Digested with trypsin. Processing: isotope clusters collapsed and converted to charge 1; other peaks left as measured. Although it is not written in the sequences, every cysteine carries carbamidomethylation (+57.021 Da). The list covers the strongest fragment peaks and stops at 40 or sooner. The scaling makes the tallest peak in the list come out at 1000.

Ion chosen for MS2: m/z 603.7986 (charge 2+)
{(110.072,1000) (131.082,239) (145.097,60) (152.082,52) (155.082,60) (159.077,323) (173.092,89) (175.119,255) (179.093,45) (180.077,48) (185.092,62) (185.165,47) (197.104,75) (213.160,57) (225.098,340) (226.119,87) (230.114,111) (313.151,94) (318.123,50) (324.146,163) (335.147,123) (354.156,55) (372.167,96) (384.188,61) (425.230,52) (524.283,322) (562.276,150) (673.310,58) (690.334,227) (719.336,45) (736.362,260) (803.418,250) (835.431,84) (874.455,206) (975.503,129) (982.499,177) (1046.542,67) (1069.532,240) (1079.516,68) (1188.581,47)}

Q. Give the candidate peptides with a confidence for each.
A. HSFVPDYSVR
Probability: 0.99

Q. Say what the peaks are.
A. 175.119 -> y1, 524.283 -> y4, 736.362 -> y6, 835.431 -> y7, 982.499 -> y8, 1069.532 -> y9, 225.098 -> b2, 372.167 -> b3, 719.336 -> y6-NH3, 354.156 -> b3-H2O, 197.104 -> a2, 110.072 -> immonium H